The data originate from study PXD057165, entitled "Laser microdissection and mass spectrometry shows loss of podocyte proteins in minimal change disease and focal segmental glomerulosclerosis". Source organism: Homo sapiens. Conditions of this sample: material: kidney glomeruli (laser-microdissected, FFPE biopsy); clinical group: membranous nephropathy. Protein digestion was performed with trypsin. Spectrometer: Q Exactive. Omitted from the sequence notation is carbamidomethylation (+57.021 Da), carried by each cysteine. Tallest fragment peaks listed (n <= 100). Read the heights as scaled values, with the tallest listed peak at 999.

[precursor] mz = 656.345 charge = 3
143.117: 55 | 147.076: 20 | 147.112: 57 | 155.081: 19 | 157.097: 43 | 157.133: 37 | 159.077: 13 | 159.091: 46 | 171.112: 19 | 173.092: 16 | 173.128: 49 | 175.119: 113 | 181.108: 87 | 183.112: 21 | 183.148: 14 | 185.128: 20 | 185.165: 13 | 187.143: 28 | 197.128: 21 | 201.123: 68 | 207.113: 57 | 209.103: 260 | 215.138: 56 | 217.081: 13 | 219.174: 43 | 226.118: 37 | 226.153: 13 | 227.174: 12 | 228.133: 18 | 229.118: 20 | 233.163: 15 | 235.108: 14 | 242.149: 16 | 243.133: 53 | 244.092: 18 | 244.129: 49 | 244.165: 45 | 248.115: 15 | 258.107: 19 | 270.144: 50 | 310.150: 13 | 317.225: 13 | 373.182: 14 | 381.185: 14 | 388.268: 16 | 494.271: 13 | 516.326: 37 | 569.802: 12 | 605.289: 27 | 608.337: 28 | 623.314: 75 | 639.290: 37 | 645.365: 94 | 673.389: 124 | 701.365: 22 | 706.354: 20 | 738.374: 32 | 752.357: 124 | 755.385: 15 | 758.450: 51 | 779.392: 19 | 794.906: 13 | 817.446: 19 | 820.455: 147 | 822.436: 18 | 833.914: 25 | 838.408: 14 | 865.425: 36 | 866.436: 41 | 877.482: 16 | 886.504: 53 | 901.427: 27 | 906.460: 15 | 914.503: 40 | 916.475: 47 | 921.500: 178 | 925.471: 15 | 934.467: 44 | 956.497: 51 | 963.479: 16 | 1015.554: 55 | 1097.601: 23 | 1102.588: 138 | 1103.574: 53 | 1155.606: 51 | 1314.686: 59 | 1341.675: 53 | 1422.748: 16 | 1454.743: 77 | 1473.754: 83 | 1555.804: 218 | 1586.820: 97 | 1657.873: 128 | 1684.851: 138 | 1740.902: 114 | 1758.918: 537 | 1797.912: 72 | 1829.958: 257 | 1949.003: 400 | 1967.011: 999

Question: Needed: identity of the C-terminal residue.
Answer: Arginine, written R.

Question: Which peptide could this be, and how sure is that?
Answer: HATALEELSEQLEQAK(me)R
Estimated confidence: 0.90
Also possible: none close

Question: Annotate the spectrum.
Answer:
mz,ion
175.119,y_1
181.108,a_2
209.103,b_2
226.118,internal ATA-H2O
244.129,internal ATA
310.150,b_3
317.225,y_2
381.185,b_4
388.268,y_3
494.271,b_5
516.326,y_4
605.289,b_11(2+)
608.337,y_10(2+)
623.314,b_6
645.365,y_5
752.357,b_7
758.450,y_6
886.504,y_7
934.467,b_9-H2O
1015.554,y_8
1102.588,y_9
1473.754,y_12
1586.820,y_13
1657.873,y_14
1740.902,y_15-H2O
1758.918,y_15
1829.958,y_16
1967.011,p

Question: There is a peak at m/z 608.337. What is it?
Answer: The ion observed at m/z 608.337 is y_10(2+). It represents the last 10 residues (LSEQLEQAKR), charge 2+.

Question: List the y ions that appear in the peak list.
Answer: y1, y2, y3, y4, y5, y6, y7, y8, y9, y10, y12, y13, y14, y15 and y16.